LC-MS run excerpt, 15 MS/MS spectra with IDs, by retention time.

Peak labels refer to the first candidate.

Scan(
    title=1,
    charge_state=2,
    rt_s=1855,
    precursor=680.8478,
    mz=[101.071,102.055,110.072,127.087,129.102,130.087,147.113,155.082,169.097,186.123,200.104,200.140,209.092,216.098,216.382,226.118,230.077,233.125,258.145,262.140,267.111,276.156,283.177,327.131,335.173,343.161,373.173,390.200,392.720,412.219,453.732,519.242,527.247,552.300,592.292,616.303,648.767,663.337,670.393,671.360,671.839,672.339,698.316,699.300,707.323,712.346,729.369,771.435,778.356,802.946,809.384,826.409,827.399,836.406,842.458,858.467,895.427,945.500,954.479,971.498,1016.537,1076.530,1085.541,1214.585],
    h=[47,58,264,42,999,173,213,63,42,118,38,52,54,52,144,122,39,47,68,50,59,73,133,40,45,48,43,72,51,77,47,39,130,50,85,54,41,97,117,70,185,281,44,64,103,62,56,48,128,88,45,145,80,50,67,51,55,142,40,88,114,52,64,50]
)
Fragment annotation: 101.07: a1, 102.06: immonium E, 129.10: y1-H2O, 130.09: y1-NH3, 147.11: y1, 258.15: y2-H2O, 276.16: y2, 373.17: y3-NH3, 390.20: y3, 519.24: y4, 671.84: precursor-H2O++, 672.34: precursor-NH3++, 712.35: b6-NH3, 729.37: b6, 842.46: b7, 954.48: b8-NH3, 971.50: b8, 1085.54: b9, 1214.59: b10
Peptide candidates:
1. QMERALLENEK, 0.99
Modified residues: none | Formula: C56H97N17O20S | Error: -0.4 ppm

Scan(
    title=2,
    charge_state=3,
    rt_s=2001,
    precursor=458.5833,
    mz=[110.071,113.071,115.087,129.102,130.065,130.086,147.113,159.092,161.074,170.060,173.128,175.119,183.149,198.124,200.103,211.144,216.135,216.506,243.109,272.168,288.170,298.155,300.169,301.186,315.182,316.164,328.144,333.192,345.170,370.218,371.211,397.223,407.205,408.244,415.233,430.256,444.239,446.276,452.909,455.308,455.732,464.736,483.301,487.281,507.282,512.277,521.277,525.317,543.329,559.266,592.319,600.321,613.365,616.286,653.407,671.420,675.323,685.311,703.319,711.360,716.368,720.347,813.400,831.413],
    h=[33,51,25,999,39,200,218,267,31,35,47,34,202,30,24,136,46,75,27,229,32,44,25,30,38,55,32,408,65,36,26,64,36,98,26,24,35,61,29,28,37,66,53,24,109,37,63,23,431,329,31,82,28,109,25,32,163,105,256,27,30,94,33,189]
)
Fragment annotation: 129.10: y1-H2O, 130.09: y1-NH3, 147.11: y1, 159.09: immonium W, 161.07: a2, 183.15: internal PI-CO, 198.12: internal SK-H2O, 211.14: internal PI, 216.14: internal SK, 272.17: y4++, 300.17: internal IW, 315.18: y2-H2O, 316.16: y2-NH3, 328.14: b3-NH3, 333.19: y2, 345.17: b3, 397.22: internal PIW, 407.21: b8-H2O++, 408.24: y7++, 444.24: b4, 446.28: y3, 452.91: precursor-NH3+++, 455.73: b9-H2O++, 464.74: b9++, 512.28: b10-H2O++, 521.28: b10++, 525.32: y4-H2O, 543.33: y4, 559.27: b5, 616.29: b6, 671.42: y5, 675.32: a7, 685.31: b7-H2O, 703.32: b7, 813.40: b8-H2O, 831.41: b8
Peptide candidates:
1. GMRVDGSKPIWK, 0.99
Modified residues: none | Formula: C61H100N18O16S | Error: -0.3 ppm

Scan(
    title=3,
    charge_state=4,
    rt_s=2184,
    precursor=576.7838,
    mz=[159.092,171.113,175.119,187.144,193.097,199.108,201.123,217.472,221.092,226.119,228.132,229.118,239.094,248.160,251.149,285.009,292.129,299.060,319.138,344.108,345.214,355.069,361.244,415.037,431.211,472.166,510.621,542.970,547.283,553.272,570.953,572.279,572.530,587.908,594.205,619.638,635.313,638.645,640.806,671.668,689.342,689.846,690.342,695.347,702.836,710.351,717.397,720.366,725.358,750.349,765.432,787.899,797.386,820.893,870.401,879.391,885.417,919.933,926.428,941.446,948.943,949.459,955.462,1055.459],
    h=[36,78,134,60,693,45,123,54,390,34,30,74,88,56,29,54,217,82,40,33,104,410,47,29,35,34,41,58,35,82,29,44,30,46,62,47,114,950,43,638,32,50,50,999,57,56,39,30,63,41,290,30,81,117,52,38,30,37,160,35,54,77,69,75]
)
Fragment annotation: 171.11: internal AV, 175.12: y1, 193.10: a2, 221.09: b2, 226.12: internal QP, 228.13: internal AVG, 292.13: b3, 553.27: y14+++, 572.28: precursor-H2O++++, 572.53: precursor-NH3++++, 619.64: y16+++, 635.31: y5, 638.65: y17+++, 671.67: y18+++, 695.35: y19+++, 750.35: y6, 820.89: y14-NH3++, 879.39: y7, 948.94: y17-NH3++
Peptide candidates:
1. GYAVGAQPRPSANREDFSPER, 0.99
Modified residues: none | Formula: C98H150N32O33 | Error: +0.8 ppm
Probable second peptide in the scan: VEESYAMPTK [z=2] - 229.12: b2, 248.16: y2, 345.21: y3, 710.35: y6, 797.39: y7, 926.43: y8

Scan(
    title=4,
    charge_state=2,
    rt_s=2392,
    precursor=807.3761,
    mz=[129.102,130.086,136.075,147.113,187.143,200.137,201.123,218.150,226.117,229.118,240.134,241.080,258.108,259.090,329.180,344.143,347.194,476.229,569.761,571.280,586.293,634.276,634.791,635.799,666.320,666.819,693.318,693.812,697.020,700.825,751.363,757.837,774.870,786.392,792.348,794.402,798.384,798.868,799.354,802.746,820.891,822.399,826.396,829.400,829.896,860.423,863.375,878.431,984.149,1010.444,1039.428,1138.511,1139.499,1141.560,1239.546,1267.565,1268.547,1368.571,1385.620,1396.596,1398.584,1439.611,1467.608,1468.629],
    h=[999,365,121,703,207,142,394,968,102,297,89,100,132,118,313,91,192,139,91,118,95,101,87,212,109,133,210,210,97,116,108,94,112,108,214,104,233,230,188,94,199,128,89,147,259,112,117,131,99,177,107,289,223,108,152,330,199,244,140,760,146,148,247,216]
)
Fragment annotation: 129.10: y1-H2O, 130.09: y1-NH3, 136.08: immonium Y, 147.11: y1, 200.14: y2-H2O, 201.12: a2, 218.15: y2, 229.12: b2, 241.08: internal EE-H2O, 258.11: internal QE, 259.09: internal EE, 329.18: y3-H2O, 344.14: b3, 347.19: y3, 476.23: y4, 569.76: b9++, 571.28: y9++, 586.29: y5-H2O, 634.28: b10++, 635.80: y10++, 693.32: y11++, 751.36: y6, 757.84: y12++, 792.35: b6, 798.38: precursor-H2O++, 798.87: precursor-NH3++, 822.40: y7, 863.38: b7, 1010.44: b8, 1138.51: b9, 1141.56: y9, 1267.57: b10, 1385.62: y11, 1396.60: b11
Peptide candidates:
1. VEDEYRAFQEEAK, 0.99
Modified residues: none | Formula: C70H104N18O26 | Error: +0.5 ppm

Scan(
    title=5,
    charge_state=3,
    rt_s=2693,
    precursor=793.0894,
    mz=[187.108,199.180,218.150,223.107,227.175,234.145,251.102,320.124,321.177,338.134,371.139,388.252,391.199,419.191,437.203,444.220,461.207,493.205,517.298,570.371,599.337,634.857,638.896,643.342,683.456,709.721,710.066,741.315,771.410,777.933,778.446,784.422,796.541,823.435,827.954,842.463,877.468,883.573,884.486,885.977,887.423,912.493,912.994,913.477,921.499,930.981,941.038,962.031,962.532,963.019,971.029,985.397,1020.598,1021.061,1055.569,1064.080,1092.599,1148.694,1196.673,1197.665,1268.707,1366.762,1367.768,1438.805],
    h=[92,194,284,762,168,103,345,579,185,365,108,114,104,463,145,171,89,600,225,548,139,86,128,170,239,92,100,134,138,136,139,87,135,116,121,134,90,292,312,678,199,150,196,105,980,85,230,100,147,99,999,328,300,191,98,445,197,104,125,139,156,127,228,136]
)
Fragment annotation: 187.11: internal SV, 199.18: internal IL-CO, 223.11: a2, 227.18: internal IL, 251.10: b2, 320.12: b3-H2O, 338.13: b3, 419.19: b4-H2O, 437.20: b4, 570.37: y5, 638.90: y11++, 683.46: y6, 709.72: y19+++, 796.54: y7, 842.46: y14++, 877.47: y15-NH3++, 883.57: y8, 885.98: y15++, 912.49: y16-H2O++, 912.99: y16-H2O++ 13C, 921.50: y16++, 962.03: y17-H2O++, 962.53: y17-H2O++ 13C, 971.03: y17++, 1055.57: y19-NH3++, 1064.08: y19++, 1148.69: y10
Peptide candidates:
1. SYSVVASEYDKQHSILPARVK, 0.99
Modified residues: none | Formula: C106H169N29O33 | Error: +1.1 ppm

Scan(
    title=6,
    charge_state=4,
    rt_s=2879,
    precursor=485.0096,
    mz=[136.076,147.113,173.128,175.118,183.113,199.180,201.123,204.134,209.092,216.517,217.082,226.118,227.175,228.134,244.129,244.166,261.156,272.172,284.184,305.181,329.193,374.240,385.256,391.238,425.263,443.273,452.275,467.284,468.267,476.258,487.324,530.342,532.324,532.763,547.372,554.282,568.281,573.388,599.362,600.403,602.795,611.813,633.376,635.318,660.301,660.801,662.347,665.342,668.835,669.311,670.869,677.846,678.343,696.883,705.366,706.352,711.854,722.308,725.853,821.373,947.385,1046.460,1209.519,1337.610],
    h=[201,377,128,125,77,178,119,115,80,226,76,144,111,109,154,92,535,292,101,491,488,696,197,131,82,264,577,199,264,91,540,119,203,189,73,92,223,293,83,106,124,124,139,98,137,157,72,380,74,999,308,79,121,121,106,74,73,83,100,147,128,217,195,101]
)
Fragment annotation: 136.08: immonium Y, 147.11: y1, 244.13: y2-NH3, 244.17: y4++, 261.16: y2, 374.24: y3, 391.24: b3, 487.32: y4, 532.76: b8++, 568.28: b9++, 600.40: y5, 602.80: b10-H2O++, 660.30: b11-H2O++, 660.80: b11-NH3++, 669.31: b11++, 725.85: b12++, 1337.61: b11
Peptide candidates:
1. KYVQMREEASDLLLNK, 0.99
Modified residues: none | Formula: C84H141N23O27S | Error: +0.3 ppm

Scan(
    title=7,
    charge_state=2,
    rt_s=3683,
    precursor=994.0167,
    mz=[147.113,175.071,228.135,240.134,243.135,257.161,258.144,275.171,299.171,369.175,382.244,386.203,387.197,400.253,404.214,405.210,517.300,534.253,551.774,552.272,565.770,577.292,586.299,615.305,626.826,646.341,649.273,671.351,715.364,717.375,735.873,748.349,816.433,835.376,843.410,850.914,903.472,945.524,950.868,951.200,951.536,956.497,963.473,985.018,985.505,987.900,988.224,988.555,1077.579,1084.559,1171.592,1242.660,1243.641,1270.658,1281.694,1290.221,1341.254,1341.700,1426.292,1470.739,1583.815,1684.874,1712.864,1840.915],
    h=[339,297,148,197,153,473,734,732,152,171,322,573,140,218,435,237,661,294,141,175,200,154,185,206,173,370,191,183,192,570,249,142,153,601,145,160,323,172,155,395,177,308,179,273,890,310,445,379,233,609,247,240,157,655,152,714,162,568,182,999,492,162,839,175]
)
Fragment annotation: 147.11: y1, 228.14: b2, 243.14: internal EL, 257.16: y2-H2O, 258.14: y2-NH3, 275.17: y2, 299.17: b3, 386.20: y3-H2O, 404.21: y3, 517.30: y4, 577.29: b10-H2O++, 586.30: b10++, 626.83: b11-H2O++, 646.34: y5, 671.35: b12++, 715.36: b6, 717.38: y6, 735.87: b13++, 843.41: b7, 903.47: y8, 956.50: b8, 985.02: precursor-H2O++, 985.51: precursor-NH3++, 1084.56: b9, 1171.59: b10, 1242.66: a11, 1270.66: b11, 1341.70: b12, 1470.74: b13, 1583.82: b14, 1684.87: a15, 1712.86: b15, 1840.92: b16
Peptide candidates:
1. LNAMERQLQSVAELEQK, 0.99
Modified residues: none | Formula: C83H143N25O29S | Error: -0.8 ppm

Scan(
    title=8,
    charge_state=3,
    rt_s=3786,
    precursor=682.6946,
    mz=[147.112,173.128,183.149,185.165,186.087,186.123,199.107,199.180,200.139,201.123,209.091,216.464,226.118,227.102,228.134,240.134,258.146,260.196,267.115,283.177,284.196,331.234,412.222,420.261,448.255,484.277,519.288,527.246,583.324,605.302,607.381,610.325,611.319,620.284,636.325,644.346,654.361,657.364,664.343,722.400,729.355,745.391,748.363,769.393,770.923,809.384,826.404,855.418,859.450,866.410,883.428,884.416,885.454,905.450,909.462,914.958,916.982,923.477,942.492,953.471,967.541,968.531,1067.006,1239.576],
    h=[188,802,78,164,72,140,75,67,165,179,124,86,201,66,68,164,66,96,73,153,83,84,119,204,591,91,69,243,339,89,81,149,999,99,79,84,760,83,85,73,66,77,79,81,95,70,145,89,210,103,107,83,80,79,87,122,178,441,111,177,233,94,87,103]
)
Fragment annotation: 147.11: y1, 173.13: a2, 201.12: b2, 260.20: y2, 331.23: y3, 607.38: y5, 722.40: y6, 859.45: y15++, 914.96: y16-NH3++, 923.48: y16++, 942.49: y8
Peptide candidates:
1. TVQGYRLTNAGYDYLALK, 0.99
Modified residues: none | Formula: C93H144N24O28 | Error: +1.8 ppm

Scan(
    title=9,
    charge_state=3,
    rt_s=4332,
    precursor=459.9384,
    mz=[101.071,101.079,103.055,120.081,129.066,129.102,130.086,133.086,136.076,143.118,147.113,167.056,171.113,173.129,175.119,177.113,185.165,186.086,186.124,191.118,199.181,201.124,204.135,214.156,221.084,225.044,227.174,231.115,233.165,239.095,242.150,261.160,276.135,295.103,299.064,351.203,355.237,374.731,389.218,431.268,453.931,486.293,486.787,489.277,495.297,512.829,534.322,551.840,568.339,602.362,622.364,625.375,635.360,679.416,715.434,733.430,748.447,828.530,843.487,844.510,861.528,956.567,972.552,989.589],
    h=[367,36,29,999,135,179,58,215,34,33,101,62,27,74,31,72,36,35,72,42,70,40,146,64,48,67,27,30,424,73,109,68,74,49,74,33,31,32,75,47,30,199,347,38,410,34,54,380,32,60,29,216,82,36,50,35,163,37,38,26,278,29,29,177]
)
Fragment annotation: 101.07: a2, 120.08: immonium F, 129.07: b2, 129.10: y1-H2O, 130.09: y1-NH3, 147.11: y1, 186.12: y2-H2O, 199.18: internal LL-CO, 204.14: y2, 214.16: internal IQ-CO, 227.17: internal LL, 233.17: internal FI-CO, 242.15: internal IQ, 261.16: internal FI, 276.14: b3, 351.20: y3, 355.24: internal IQL, 374.73: y6++, 389.22: b4, 431.27: y7++, 453.93: precursor-H2O+++, 486.79: y8-NH3++, 495.30: y8++, 551.84: y9++, 625.38: y10++, 635.36: y5, 748.45: y6, 844.51: y7-NH3, 861.53: y7, 989.59: y8
Peptide candidates:
1. GAFIQLLRQFGK, 0.99
Modified residues: none | Formula: C65H104N18O15 | Error: +0.4 ppm

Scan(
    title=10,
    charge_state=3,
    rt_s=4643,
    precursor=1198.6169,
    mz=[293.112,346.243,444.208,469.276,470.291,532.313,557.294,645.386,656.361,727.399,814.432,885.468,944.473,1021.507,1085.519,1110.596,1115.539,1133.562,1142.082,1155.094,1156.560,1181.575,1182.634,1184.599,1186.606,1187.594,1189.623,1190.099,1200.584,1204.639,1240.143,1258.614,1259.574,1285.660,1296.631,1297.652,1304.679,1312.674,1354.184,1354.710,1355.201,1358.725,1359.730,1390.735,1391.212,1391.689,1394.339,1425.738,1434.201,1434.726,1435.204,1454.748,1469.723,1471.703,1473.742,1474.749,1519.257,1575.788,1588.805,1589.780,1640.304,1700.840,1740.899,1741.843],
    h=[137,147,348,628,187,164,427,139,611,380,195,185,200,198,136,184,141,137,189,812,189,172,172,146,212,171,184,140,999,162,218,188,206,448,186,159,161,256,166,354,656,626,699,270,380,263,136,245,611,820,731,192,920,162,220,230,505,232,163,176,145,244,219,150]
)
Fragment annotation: 444.21: b4, 469.28: y4, 557.29: b5, 656.36: b6, 727.40: b7, 814.43: b8, 885.47: b9, 944.47: y9, 1085.52: y11-NH3, 1115.54: b11, 1155.09: y21++, 1181.58: y12-H2O, 1186.61: b12, 1189.62: b22-NH3++, 1204.64: y22++, 1240.14: y23++, 1285.66: b13, 1304.68: y24++, 1312.67: y13, 1355.20: y25++, 1390.74: y26++, 1425.74: y14, 1434.20: y27++, 1454.75: b28-NH3++, 1469.72: y28++, 1519.26: y29++, 1740.90: y16
Peptide candidates:
1. GEKELVASATEAVPISRDWELLPSASTSAEPQPK, 0.90
Modified residues: none | Formula: C157H253N41O55 | Error: +0.8 ppm

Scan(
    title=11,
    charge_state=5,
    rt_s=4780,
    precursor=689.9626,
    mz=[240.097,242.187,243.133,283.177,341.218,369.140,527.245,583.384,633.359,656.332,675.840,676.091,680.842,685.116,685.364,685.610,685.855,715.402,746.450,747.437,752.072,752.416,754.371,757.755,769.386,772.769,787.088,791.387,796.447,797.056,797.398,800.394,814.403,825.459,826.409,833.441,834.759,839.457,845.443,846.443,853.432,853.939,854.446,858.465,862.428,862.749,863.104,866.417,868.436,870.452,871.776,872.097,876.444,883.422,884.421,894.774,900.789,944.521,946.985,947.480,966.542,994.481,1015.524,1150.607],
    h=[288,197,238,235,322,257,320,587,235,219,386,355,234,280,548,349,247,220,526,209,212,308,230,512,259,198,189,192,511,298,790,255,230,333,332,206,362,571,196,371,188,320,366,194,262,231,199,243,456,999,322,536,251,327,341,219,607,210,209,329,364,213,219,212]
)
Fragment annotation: 242.19: b2, 583.38: b5, 685.36: b17+++, 746.45: b6, 797.06: y19+++, 797.40: y13++, 825.46: y6, 834.76: y20+++, 845.44: y14-NH3++, 853.94: y14++, 854.45: y14++ 13C, 868.44: y21+++, 870.45: b14++, 900.79: y22+++, 944.52: y7-H2O, 946.99: y15++, 947.48: y15++ 13C, 1015.52: y16++, 1150.61: y9
Peptide candidates:
1. LKEIVYPTIEETHWLSNLESTHWLEHIK, 0.90
Modified residues: none | Formula: C160H241N39O46 | Error: +1.4 ppm

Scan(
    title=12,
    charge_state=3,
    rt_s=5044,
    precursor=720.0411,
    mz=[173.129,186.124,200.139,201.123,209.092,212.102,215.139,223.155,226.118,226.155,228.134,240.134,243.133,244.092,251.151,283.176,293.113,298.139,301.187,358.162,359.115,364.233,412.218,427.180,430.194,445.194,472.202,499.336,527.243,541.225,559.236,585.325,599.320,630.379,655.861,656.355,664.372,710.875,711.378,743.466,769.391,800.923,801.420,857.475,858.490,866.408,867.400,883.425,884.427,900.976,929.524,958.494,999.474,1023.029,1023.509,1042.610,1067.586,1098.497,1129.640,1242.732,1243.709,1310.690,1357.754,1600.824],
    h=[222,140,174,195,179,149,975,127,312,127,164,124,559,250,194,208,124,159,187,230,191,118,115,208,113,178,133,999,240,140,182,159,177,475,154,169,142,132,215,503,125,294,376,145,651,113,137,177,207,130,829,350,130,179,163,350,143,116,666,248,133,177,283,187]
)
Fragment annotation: 173.13: internal SI-CO, 200.14: internal IN-CO, 201.12: internal SI, 215.14: a2, 228.13: internal IN, 243.13: b2, 244.09: internal NE, 358.16: b3, 427.18: b4-H2O, 430.19: internal DSIN, 445.19: b4, 472.20: internal INED, 499.34: y4, 630.38: y5, 743.47: y6, 800.92: y14++, 801.42: y14++ 13C, 857.48: y15++, 858.49: y7, 900.98: y16++, 929.52: y8, 958.49: y17++, 1023.03: y18++, 1042.61: y9, 1098.50: b10-H2O, 1129.64: y10, 1242.73: y11, 1357.75: y12, 1600.82: y14
Peptide candidates:
1. IEDSINEDLSLADLMPRVK, 0.99
Modified residues: none | Formula: C92H156N24O33S | Error: +1.3 ppm

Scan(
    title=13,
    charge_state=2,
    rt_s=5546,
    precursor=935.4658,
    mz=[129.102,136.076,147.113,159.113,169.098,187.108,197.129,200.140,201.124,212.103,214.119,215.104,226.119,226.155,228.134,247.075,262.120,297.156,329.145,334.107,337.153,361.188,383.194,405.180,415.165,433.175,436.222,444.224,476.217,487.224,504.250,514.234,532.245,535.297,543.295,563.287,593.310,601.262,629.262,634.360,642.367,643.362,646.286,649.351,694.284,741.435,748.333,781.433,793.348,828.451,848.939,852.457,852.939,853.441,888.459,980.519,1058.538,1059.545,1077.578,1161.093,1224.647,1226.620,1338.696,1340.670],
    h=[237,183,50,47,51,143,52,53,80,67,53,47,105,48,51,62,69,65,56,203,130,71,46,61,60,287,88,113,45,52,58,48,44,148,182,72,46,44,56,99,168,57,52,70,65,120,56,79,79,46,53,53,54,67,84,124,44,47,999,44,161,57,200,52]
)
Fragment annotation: 129.10: y1-H2O, 147.11: y1, 159.11: a2, 169.10: b2-H2O, 187.11: b2, 214.12: internal VN, 215.10: internal DV, 226.12: internal PGA, 247.08: internal MD, 262.12: internal NF, 297.16: internal PGAA, 329.15: internal DVN, 334.11: internal SMD, 337.15: y3, 361.19: internal VNF, 405.18: a4, 415.17: b4-H2O, 433.18: b4, 436.22: y4, 444.22: internal PGAAF, 476.22: internal DVNF, 504.25: a5, 514.23: b5-H2O, 532.25: b5, 535.30: y5, 543.30: internal PGAAFV, 629.26: b6-NH3, 634.36: y6, 646.29: b6, 781.43: y7, 793.35: b7, 852.46: y8, 980.52: y10, 1077.58: y11, 1224.65: y12, 1338.70: y13
Peptide candidates:
1. VSMDVNFPGAAFVVVSCK, 0.99
Modified residues: none | Formula: C84H132N20O24S2 | Error: +0.3 ppm

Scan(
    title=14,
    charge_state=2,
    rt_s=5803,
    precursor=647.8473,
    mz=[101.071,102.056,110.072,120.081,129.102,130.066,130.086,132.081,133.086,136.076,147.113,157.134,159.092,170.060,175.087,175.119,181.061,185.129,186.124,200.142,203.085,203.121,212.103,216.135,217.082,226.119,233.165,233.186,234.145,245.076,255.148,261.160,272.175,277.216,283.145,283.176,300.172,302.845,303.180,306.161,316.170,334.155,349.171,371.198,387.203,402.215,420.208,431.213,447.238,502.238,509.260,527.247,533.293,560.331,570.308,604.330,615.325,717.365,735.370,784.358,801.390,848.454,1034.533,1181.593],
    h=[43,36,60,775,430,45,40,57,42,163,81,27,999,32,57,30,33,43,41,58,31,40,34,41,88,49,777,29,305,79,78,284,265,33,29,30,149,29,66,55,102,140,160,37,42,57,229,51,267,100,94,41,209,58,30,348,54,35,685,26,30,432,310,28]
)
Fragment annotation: 120.08: immonium F, 129.10: y1-H2O, 130.09: y1-NH3, 147.11: y1, 157.13: internal AL-CO, 159.09: immonium W, 185.13: internal AL, 203.09: internal MA, 216.14: y2-H2O, 233.17: a2, 234.15: y2, 261.16: b2, 272.18: internal WL-CO, 300.17: internal WL, 306.16: internal FW-CO, 316.17: internal LMA, 334.16: internal FW, 349.17: y3, 387.20: internal MALA, 420.21: y4, 431.21: internal WLM, 447.24: b3, 509.26: y9-NH3++, 533.29: y5, 604.33: y6, 717.37: y7-H2O, 735.37: y7, 848.45: y8, 1034.53: y9, 1181.59: y10
Peptide candidates:
1. LFWLMALADSK, 0.99
Modified residues: none | Formula: C62H95N13O15S | Error: +0.7 ppm

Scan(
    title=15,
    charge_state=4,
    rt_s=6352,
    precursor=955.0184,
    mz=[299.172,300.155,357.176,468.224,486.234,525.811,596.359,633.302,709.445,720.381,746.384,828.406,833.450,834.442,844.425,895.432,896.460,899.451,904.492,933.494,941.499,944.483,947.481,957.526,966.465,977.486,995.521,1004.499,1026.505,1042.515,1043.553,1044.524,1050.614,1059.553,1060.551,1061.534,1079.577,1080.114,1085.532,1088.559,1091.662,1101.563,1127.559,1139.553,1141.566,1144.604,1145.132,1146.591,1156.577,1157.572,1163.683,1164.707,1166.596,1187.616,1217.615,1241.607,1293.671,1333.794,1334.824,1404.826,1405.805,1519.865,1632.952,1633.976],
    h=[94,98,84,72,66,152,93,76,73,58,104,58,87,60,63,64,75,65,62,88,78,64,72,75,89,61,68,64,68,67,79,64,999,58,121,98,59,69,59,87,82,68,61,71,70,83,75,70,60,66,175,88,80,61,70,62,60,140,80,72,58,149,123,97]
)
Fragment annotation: 299.17: internal VQA, 300.16: b3, 357.18: internal IDAG, 468.22: b4-H2O, 486.23: b4, 525.81: y9++, 596.36: y5, 633.30: b5, 709.45: y6, 720.38: internal PMIIHQ, 746.38: b6, 947.48: b8, 957.53: y27+++, 1050.61: y9, 1060.55: b9, 1163.68: y10, 1333.79: y12, 1404.83: y13, 1519.87: y14, 1632.95: y15
Peptide candidates:
1. EAVWFLSNITAGNQQQVQAVIDAGLIPMIIHQLAK, 0.90
Modified residues: none | Formula: C173H278N46O49S | Error: +1.3 ppm

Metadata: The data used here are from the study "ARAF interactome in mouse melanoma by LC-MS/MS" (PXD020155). The biological material was derived from Mus musculus. The sample: strain: NRAS-mutated mouse melanoma cells; material: cultured melanoma cells; medium: HAM F-12 with 10% fetal bovine serum; extract: anti-ARAF immunoprecipitation, on-bead tryptic digest. The protease used was trypsin. Precursors were fragmented using HCD; instrument: Q Exactive HF-X.